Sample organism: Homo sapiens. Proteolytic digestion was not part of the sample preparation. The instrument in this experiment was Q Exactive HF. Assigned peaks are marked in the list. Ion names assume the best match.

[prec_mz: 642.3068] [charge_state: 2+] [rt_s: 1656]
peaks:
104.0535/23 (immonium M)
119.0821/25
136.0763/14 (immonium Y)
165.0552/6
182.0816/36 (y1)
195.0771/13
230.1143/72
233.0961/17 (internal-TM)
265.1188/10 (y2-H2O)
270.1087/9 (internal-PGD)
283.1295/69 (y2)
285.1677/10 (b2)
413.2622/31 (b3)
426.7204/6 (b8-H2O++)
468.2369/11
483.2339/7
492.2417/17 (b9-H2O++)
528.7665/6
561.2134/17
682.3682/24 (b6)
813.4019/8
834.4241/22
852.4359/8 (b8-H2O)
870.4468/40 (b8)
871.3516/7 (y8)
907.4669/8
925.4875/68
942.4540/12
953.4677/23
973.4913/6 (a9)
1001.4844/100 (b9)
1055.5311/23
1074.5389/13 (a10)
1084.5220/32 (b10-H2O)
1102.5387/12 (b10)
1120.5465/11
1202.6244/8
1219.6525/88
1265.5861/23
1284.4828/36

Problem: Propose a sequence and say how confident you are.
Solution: RQKPGDSTMTY [almost certain]

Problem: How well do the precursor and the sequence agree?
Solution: We calculate m/z 642.3061, so the error is +1.1 ppm.

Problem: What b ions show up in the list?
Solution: b2, b3, b6, b8, b9 and b10.